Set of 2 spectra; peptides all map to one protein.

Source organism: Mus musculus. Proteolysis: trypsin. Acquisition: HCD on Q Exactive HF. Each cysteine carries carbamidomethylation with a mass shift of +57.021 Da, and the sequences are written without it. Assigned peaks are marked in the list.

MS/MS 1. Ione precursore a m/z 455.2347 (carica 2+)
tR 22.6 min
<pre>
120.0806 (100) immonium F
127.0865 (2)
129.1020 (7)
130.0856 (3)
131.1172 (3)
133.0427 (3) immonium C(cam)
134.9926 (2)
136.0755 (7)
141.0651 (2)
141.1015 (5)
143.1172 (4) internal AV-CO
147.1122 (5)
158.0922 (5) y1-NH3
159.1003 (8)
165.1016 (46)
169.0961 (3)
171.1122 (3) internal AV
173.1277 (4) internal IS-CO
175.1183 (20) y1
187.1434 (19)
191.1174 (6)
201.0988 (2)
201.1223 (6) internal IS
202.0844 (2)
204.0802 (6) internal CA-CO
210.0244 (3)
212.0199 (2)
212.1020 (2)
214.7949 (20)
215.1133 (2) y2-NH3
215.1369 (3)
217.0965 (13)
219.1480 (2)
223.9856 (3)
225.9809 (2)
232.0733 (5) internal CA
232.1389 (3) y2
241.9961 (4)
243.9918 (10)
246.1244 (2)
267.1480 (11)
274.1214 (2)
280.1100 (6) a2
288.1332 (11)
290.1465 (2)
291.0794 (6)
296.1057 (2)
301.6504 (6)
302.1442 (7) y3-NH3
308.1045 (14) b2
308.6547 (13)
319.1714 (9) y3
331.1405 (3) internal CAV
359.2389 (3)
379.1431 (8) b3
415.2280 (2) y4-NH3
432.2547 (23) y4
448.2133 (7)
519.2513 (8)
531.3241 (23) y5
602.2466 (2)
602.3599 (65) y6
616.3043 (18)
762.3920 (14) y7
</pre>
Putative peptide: FCAVISGR
Confidence in the match: 99%

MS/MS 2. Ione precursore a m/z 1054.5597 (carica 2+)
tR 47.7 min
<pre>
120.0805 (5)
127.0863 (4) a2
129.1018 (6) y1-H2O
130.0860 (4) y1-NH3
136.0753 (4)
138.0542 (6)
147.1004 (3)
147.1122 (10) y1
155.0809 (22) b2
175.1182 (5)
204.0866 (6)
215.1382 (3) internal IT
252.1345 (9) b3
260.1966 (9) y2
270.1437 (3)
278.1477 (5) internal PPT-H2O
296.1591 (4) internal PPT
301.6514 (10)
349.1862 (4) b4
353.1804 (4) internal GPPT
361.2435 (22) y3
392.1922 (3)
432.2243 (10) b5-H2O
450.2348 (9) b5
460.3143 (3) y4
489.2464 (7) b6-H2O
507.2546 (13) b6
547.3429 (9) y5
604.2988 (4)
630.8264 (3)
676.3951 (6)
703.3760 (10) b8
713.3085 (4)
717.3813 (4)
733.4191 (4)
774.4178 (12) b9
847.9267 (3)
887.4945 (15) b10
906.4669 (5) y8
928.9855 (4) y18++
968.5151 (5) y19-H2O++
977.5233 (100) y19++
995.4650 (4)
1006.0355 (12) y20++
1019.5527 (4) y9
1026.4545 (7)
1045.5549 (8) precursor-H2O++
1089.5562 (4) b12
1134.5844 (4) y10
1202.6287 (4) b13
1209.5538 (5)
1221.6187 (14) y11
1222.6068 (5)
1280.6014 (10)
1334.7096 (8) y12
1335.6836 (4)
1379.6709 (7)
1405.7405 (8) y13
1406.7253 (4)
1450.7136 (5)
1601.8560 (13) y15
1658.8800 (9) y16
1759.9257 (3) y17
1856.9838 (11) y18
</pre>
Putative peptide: PGPPTGPVAISDITEESVTLK
Confidence in the match: 99%

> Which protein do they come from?
Titin (Ttn, A2ASS6).